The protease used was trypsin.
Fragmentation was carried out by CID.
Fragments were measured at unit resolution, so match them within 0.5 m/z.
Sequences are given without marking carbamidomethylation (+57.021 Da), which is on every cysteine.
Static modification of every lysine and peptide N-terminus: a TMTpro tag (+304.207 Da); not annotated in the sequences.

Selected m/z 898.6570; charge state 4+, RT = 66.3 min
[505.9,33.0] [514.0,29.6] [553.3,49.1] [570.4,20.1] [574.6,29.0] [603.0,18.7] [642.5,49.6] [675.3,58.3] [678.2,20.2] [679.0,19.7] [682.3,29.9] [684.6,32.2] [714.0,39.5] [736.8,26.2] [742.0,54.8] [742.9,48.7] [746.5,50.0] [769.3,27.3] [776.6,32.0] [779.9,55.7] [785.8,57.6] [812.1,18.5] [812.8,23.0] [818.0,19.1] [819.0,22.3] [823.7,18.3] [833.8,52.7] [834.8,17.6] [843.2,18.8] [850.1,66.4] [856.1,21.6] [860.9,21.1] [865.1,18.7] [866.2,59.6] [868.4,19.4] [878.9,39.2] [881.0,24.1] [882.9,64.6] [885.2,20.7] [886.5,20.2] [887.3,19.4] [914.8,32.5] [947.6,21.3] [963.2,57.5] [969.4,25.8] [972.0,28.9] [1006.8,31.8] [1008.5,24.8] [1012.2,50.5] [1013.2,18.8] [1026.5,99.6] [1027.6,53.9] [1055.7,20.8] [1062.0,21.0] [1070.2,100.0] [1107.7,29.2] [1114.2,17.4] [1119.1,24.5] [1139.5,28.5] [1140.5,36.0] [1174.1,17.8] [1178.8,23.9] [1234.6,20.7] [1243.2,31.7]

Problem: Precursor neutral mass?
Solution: Multiplying (m/z − 1.00728) by 4 gives a neutral mass of 3590.599 Da.

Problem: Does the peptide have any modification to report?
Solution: Yes, as follows: phosphorylation on S11.

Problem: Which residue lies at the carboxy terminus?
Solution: The residue is arginine (R).

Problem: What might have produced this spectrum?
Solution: ALQQHQHGYDS[Phospho]DEEVDSELGTWEHQLR - probable

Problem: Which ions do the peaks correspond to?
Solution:
553.3: y4
682.3: y5
868.4: y6
969.4: y7
1026.5: y8
514.0: y8^2
1139.5: y9
570.4: y9^2
850.1: y14^2
914.8: y15^2
972.0: y16^2
1055.7: y17^2
505.9: b6^2
574.6: b7^2
603.0: b8^2
684.6: b9^2
742.0: b10^2
882.9: b12^2
947.6: b13^2
1012.2: b14^2
1119.1: b16^2
746.5: b16^3
1174.1: y20-98^2
1070.2: b16-98^2
1234.6: b19-98^2
776.6: b11-98^2 or y13-18^2
785.8: y13^2 or b18-98^3
1027.6: y8+i

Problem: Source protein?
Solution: SURP and G-patch domain-containing protein 1 (Sugp1, Q8CH02), residues 473 to 499.

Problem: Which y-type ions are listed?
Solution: y4, y5, y6, y7, y8, y9, y14, y15, y16 and y17.

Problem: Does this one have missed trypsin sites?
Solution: No missed sites.

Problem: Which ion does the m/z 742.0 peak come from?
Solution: Peak at m/z 742.0, assigned b10^2: the first 10 residues (ALQQHQHGYD), charge 2+.